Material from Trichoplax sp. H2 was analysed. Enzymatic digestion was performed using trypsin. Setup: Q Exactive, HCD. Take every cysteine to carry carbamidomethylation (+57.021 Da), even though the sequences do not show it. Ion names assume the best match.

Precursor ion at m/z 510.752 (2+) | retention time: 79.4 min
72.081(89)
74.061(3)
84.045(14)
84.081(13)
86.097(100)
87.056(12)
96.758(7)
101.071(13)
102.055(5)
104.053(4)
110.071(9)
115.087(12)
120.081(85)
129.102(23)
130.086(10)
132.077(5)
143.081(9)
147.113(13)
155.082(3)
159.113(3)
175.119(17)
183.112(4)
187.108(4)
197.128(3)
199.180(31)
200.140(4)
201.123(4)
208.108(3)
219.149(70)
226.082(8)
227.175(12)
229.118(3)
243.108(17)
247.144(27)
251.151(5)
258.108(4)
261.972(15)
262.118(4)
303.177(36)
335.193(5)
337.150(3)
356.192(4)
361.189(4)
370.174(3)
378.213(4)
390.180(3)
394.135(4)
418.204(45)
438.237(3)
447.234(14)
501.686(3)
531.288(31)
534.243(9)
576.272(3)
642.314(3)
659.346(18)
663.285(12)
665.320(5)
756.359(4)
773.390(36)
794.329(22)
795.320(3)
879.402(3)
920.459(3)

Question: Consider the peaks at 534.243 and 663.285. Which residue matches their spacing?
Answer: gap=129.042; residue=glutamate (E); residue mass=129.043

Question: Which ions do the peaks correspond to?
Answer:
- y1, 175.119
- y4, 534.243
- y5, 663.285
- y6, 794.329
- b2, 227.175
- a2, 199.180
- imm(E-H2O), 84.045
- imm(L/I), 86.097
- imm(Q), 101.071
- imm(E), 102.055
- imm(M), 104.053

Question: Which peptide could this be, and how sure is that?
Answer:
* LLMEQCAR 98%

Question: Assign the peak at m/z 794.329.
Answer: Identity of m/z 794.329: y6 - the last 6 residues (MEQCAR), charge 1+.

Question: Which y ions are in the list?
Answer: y1, y4, y5 and y6.

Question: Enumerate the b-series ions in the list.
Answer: b2.